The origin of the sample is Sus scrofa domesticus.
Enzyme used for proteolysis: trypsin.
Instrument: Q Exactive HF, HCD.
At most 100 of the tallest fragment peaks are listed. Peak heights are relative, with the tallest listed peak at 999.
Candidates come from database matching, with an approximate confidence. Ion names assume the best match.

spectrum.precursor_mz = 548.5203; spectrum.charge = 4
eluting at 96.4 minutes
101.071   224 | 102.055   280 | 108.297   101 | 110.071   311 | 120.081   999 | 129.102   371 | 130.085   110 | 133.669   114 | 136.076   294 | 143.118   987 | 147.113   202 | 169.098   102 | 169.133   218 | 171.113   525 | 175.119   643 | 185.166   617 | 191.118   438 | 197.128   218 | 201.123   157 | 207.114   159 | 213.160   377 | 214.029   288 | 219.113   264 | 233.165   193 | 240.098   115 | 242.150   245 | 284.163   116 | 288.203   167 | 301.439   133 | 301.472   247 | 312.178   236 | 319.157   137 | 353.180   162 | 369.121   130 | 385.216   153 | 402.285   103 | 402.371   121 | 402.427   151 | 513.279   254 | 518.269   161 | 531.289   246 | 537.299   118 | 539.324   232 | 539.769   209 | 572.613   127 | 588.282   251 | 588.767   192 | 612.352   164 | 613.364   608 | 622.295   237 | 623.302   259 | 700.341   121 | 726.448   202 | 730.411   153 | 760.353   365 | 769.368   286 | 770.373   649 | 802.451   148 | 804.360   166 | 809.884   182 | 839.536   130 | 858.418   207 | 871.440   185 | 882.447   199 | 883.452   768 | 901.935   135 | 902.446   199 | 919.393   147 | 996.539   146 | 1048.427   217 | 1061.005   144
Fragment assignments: imm. F 120.081 | a2 143.118 | y1 175.119 | b2 171.113 | y12 2+ 760.353 | imm. H 110.071 | imm. E 102.055 | y4 588.282 | b3 242.150 | y2 312.178 | y8 1048.427 | y14 2+ 858.418 | b9 902.446 | y9 2+ 588.767 | y13 2+ 809.884 | y6 804.360 | y7 919.393 | y15 2+ 901.935 | y14 3+ 572.613
Best hit: AVAFSPVTELKEDTDFEHR - almost certain, 99%
Formula: C97H147N25O33
Calculated monoisotopic mass: 2190.0593 Da
Error: -3.3 ppm
Bonds covered: 14 of 18
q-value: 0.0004
Measured neutral mass: 2190.052 Da
Stretches of unproven order: A1-V2, T8-E9, T14-D15, F16-E17